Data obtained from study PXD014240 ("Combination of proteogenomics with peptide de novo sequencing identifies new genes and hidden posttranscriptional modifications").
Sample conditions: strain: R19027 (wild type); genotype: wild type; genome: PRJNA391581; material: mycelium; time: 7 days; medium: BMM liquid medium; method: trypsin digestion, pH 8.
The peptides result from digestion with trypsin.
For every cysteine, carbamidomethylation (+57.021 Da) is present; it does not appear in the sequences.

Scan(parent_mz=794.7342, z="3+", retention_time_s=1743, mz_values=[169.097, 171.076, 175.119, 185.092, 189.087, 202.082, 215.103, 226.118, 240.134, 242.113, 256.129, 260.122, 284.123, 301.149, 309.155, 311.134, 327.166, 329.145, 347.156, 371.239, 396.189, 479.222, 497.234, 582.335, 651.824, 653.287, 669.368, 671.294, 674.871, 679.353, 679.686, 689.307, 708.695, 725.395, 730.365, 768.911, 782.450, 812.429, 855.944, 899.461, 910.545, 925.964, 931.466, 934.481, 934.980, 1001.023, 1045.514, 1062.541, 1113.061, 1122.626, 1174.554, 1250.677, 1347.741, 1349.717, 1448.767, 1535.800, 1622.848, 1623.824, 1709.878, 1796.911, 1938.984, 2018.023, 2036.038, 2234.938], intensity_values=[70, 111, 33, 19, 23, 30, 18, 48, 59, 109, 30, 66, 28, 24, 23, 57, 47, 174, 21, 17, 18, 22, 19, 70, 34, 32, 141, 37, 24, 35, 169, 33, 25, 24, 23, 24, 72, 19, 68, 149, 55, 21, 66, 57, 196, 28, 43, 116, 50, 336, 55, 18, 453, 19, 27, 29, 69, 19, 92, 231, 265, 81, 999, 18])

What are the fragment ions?
175.119 y1, 371.239 y3, 582.335 y5, 669.368 y6, 782.450 y7, 910.545 y8, 1122.626 y10, 1250.677 y11, 1347.741 y12, 1622.848 y15, 1709.878 y16, 1796.911 y17, 934.481 y18(2+), 1938.984 y19, 2036.038 y20, 260.122 b3, 347.156 b4, 925.964 y18-17(2+), 2018.023 y20-18, 242.113 b3-18, 329.145 b4-18, 497.234 b6-18, 169.097 int(PA), 171.076 int(TS-18), 185.092 int(SP), 189.087 int(TS), 226.118 int(PQ), 240.134 int(PAA), 256.129 int(SPA), 309.155 int(PNP), 327.166 int(TPQ), 396.189 int(SPNP)

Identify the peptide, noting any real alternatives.
1. SATSPAASSSSTPQPDKISPNPVR, probability 95%

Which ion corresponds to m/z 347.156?
What appears at m/z 347.156 is b4, namely the first 4 residues (SATS), charge 1+.

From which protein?
U-box domain-containing protein (SMACR_04077, A0A8S8ZK50), residues 38 to 61.